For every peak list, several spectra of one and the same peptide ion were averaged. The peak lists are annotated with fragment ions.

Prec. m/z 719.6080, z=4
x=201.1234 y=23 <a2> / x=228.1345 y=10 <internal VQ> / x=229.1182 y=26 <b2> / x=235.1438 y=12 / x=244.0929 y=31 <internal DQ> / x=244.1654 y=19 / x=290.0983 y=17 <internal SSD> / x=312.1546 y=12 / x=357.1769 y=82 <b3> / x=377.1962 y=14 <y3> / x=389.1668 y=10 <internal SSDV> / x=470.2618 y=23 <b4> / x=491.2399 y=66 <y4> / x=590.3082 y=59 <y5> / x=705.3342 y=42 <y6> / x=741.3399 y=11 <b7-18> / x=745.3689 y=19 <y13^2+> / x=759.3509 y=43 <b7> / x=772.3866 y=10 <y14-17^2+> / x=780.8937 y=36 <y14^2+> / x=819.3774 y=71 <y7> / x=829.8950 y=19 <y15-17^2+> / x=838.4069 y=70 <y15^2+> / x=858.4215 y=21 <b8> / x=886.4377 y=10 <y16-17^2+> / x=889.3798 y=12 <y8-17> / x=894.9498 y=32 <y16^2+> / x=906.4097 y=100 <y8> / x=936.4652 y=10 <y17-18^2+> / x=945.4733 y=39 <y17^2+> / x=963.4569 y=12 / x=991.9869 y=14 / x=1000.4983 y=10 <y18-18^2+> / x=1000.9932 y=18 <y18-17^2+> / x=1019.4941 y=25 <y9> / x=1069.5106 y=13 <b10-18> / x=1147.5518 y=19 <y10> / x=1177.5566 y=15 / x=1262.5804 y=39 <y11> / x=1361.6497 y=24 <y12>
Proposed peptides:
#1 IDQLSSDVQTLN(+0.98)AKVDQLSNDVNAMR, probability 0.99
Modifications: deamidation on N12 | Chemical formula: C118H199N35O46S | Organism: Escherichia coli | Residues the ladder does not order: I1-D2, S5-D7, A24-R26

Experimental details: The sample material stems from Escherichia coli. Dissociation method: HCD.